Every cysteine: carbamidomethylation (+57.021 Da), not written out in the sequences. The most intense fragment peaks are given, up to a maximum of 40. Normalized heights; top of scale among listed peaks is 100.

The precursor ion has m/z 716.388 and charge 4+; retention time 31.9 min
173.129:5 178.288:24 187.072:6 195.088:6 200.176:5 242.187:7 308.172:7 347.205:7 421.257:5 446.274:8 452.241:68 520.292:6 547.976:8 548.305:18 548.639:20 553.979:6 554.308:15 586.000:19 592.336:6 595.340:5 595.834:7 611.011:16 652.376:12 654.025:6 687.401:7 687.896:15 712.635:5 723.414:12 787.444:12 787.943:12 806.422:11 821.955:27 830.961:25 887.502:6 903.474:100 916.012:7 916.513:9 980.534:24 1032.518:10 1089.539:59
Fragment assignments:
y8	903.474
y8++	452.241
y10	1089.539
b17-H2O++	821.955
b17++	830.961
b20++	980.534
b19+++	611.011
b17+++	554.308
b14++	687.896
b16++ iso1	787.943
b16++	787.444
b13++	652.376
b15++	723.414
y7	806.422
y9	1032.518
b19++ iso1	916.513
b12++	595.834
b3	308.172
b19++	916.012
b20+++	654.025
b18++	887.502
b2	195.088
int(GE)	187.072
y4	520.292
b4	421.257
Peptide call: GHIIN[Deamidated]KGEAIGVIAAQSIGEPGTQLTMR
Confidence in the match: very likely
Other candidates: none found
Elemental formula: C123H208N36O40S
Calculated monoisotopic mass: 2861.5069 Da
Bonds covered: 14 of 27
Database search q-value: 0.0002
Neutral mass: 2861.523 Da
Stretches of unproven order: G1-H2, N5-V12, G22-Q24, L25-R28

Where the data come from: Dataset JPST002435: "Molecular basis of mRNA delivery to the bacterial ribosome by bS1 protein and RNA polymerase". The sample was obtained from Escherichia coli. Sample details: fraction: peptide SEC fraction 6. The peptides come from proteins digested with trypsin. Precursors were fragmented using HCD; instrument: Orbitrap Fusion Lumos.